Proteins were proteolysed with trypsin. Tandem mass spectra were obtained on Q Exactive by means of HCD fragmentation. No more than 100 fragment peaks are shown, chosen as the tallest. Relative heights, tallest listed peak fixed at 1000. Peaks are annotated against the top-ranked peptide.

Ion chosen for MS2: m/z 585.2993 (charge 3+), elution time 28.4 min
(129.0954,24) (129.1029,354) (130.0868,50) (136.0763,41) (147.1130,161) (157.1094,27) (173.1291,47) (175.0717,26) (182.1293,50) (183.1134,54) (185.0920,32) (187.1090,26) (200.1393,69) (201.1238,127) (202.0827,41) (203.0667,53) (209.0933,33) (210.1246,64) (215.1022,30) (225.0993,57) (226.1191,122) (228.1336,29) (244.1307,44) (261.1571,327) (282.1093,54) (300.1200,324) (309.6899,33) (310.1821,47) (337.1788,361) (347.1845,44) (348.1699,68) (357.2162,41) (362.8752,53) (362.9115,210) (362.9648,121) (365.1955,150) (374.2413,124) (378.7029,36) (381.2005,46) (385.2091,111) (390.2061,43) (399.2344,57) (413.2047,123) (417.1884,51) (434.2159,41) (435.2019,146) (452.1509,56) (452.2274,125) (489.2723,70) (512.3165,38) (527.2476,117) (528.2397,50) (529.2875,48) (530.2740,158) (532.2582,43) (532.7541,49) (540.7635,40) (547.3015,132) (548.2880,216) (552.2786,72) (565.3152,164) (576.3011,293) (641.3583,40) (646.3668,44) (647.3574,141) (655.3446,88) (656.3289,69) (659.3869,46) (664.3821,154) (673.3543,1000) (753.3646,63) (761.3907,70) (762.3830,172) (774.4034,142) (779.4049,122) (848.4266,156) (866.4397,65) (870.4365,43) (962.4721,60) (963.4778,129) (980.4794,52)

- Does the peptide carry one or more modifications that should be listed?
  Modifications to report: none.

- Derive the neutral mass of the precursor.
  M = (m/z − 1.00728) × 3 = 1752.876 Da.

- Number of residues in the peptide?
  Number of residues: 16.

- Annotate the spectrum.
  129.10 y1-H2O | 130.09 y1-NH3 | 147.11 y1 | 173.13 int(SL-CO) | 175.07 int(DS-CO) | 183.11 int(SL-H2O) | 185.09 int(PS) | 187.11 int(VD-CO) | 200.14 a2 | 201.12 int(SL) | 202.08 int(SN) | 203.07 int(DS) | 210.12 b2-H2O | 215.10 int(VD) | 225.10 int(HS) | 228.13 b2 | 244.13 y2-NH3 | 261.16 y2 | 282.11 int(PSD-H2O) | 300.12 int(PSD) | 337.18 y6^2 | 347.18 b3-H2O | 348.17 b3-NH3 | 357.22 y3-NH3 | 365.20 b3 | 374.24 y3 | 378.70 y7-H2O^2 | 381.20 b7-H2O^2 | 390.21 b7^2 | 413.20 int(PSDL) | 434.22 b4-H2O | 435.20 b4-NH3 | 452.23 b4 | 489.27 y4 | 527.25 int(PSDLN) | 532.26 b10-H2O^2 | 532.75 b10-NH3^2 | 547.30 b5-H2O | 548.29 b5-NH3 | 565.32 b5 | 576.30 y5 | 646.37 b6-H2O | 647.36 b6-NH3 | 655.34 y6-H2O | 656.33 y6-NH3 | 664.38 b6 | 673.35 y6 | 761.39 b7-H2O | 762.38 b7-NH3 | 774.40 y7 | 779.40 b7 | 848.43 b8-H2O | 866.44 b8 | 870.44 y8-H2O | 962.47 b9-H2O | 980.48 b9

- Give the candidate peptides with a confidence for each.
    QVHSLVDSNTPSDLNK (prob. 0.99)

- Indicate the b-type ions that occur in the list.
  b2, b3, b4, b5, b6, b7, b8 and b9.

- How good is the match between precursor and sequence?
  The calculated value is m/z 585.2954, and the resulting error is +6.7 ppm.

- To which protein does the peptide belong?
  PH domain-containing protein DDB_G0275795 (DDB_G0275795, Q1ZXL0), residues 17 to 32.